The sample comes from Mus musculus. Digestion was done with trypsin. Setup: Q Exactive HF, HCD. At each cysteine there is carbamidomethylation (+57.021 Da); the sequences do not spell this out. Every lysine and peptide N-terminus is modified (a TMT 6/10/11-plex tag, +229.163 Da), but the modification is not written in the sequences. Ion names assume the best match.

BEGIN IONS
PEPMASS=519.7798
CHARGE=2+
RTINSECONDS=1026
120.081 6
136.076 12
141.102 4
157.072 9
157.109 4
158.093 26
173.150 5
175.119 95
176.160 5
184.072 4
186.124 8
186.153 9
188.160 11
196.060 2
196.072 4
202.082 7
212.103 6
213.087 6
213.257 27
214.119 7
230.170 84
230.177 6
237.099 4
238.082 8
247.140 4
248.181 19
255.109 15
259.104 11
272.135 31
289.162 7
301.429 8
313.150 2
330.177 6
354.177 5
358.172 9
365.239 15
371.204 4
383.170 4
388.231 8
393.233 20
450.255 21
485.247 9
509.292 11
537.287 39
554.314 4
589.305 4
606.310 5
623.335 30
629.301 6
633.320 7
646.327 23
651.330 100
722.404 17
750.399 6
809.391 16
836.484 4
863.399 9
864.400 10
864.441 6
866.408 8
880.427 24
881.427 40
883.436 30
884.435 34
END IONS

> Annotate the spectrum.
136.076 -> imm(Y), 157.109 -> y1-H2O, 158.093 -> y1-NH3, 175.119 -> y1, 184.072 -> internal SN-H2O, 186.124 -> internal NV-CO, 202.082 -> internal SN, 214.119 -> internal NV, 230.170 -> tag ion, 259.104 -> internal GSN, 272.135 -> y2-NH3, 289.162 -> y2, 358.172 -> internal GSNV, 365.239 -> a1, 371.204 -> y3-NH3, 388.231 -> y3, 393.233 -> b1, 450.255 -> b2, 485.247 -> y4-NH3, 509.292 -> a3, 537.287 -> b3, 589.305 -> y5, 623.335 -> a4, 629.301 -> y6-NH3, 633.320 -> b4-H2O, 646.327 -> y6, 651.330 -> b4, 722.404 -> a5, 750.399 -> b5, 864.441 -> b6

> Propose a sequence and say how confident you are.
1. YGSNVNR: confident, 99%

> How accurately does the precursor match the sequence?
The deviation from the calculated m/z of 519.7801 is -0.6 ppm.

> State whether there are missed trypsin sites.
Zero.

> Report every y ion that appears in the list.
y1, y2, y3, y5 and y6.